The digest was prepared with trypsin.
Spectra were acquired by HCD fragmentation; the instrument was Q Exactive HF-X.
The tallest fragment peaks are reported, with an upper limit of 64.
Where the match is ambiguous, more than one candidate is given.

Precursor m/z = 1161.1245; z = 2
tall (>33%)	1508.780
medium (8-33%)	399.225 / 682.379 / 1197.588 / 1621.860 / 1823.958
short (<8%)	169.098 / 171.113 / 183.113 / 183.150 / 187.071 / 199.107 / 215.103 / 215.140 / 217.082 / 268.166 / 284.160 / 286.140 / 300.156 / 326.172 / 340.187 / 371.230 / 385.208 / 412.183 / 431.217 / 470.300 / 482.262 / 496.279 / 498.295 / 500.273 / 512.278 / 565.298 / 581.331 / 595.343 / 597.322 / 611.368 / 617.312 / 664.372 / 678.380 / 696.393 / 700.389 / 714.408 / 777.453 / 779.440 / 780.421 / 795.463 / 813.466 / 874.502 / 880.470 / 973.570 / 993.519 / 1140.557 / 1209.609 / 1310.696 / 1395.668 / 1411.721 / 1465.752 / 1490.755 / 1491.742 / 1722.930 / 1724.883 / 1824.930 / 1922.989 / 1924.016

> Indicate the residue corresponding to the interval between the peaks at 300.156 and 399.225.
The residue mass of valine (V) is 99.068, which matches the gap of 99.069.

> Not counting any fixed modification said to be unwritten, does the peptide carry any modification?
No, there is none to report.

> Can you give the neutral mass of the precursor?
The value is 2320.234 Da, the product of (m/z − 1.00728) and 2.

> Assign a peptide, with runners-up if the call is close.
LGEVVTTIPTIGFNVETVEFR
P(correct): 99%
Could also be: none found

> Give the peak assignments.
m/z 1140.557: y9+
m/z 1197.588: y10+
m/z 1310.696: y11+
m/z 1411.721: y12+
m/z 1508.780: y13+
m/z 1621.860: y14+
m/z 1722.930: y15+
m/z 1823.958: y16+
m/z 171.113: b2+
m/z 300.156: b3+
m/z 399.225: b4+
m/z 498.295: b5+
m/z 700.389: b7+
m/z 813.466: b8+
m/z 1490.755: y13-H2O+
m/z 1491.742: y13-NH3+
m/z 581.331: b6-H2O+
m/z 682.379: b7-H2O+
m/z 795.463: b8-H2O+
m/z 371.230: a4+
m/z 470.300: a5+
m/z 187.071: internal-GE
m/z 199.107: internal-PT
m/z 215.140: internal-TI
m/z 286.140: internal-GEV
m/z 385.208: internal-GEVV